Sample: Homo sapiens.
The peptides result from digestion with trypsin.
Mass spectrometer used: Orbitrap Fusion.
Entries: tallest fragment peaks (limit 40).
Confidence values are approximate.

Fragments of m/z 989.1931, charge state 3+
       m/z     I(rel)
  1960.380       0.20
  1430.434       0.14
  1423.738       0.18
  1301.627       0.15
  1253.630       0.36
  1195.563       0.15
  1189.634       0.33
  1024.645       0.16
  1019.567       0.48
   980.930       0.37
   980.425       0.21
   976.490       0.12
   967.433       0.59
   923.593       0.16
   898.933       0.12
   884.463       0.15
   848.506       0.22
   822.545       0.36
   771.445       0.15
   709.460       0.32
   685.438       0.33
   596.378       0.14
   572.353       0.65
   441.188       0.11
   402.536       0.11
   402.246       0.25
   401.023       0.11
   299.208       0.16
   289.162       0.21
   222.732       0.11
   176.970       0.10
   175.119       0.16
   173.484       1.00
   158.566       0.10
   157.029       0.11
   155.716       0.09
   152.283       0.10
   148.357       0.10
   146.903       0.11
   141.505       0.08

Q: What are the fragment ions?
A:
175.119 y1
289.162 y2
299.208 b3
402.246 y3
572.353 y5
596.378 b6
685.438 y6
709.460 b7
822.545 b8
848.506 y7
923.593 b9
1019.567 y9
1024.645 b10
1189.634 y11-64
1253.630 y11
1423.738 y13

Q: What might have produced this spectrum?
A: KAVSPLLLTTTNSSEGLSM(+15.99)GNYIGLINR
Reliability: confident, 99%
Competing matches: none

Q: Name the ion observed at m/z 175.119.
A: For m/z 175.119, the assignment is y1: the last residue (R), charge 1+.